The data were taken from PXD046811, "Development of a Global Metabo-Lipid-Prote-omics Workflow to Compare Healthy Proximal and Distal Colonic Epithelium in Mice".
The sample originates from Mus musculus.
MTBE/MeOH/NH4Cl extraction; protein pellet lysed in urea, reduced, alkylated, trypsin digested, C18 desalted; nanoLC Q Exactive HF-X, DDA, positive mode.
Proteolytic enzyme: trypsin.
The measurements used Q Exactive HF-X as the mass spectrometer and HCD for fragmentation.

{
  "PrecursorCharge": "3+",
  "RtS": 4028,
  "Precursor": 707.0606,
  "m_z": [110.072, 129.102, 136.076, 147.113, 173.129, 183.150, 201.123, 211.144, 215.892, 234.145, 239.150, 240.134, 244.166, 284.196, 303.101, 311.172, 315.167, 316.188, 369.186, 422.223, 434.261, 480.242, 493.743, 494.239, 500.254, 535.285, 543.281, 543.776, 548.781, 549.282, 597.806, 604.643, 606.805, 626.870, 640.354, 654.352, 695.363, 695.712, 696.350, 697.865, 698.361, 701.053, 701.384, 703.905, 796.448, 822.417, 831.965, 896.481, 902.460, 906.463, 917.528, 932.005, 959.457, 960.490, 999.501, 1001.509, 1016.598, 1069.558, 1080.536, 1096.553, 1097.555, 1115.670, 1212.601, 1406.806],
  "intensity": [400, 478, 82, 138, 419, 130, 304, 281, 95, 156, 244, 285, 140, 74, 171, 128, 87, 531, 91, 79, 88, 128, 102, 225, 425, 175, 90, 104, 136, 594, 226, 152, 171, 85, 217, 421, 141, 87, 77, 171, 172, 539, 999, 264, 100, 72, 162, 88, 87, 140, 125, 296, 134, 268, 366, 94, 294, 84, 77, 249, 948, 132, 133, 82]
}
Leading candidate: QKAEAGQPGHVVELQLSLSK
How sure: 90%
Competing matches: none
Mods: none
Molecular formula: C92H155N27O30
Precursor mass error: +7.9 ppm
Explained intensity: 40%
Backbone bonds with an ion: 12 of 19
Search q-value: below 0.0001
Protein's organism: Mus musculus
Observed mass: 2118.160 Da
Order taken from the database: Q1-K2, G6-Q7, P8-G9, E13-L16, S17-L18
Peak assignments: 110.072 is imm. H, 129.102 is y1-H2O, 147.113 is y1, 234.145 is y2, 239.150 is b2-H2O, 240.134 is b2-NH3, 311.172 is b3-NH3, 434.261 is y4, 493.743 is b10-H2O^2, 494.239 is b10-NH3^2, 543.281 is b11-H2O^2, 543.776 is b11-NH3^2, 626.870 is y11^2, 701.053 is prec-H2O^3, 701.384 is prec-NH3^3, 703.905 is y13^2, 796.448 is y15^2, 831.965 is y16^2, 896.481 is y17^2, 917.528 is y8, 932.005 is y18^2, 1016.598 is y9, 1115.670 is y10, 1406.806 is y13
Apparently also in the isolation window: SLNPSTEFISSTK (2+), giving 201.123 is b2, 315.167 is b3, 422.223 is y4, 999.501 is y9, 1096.553 is y10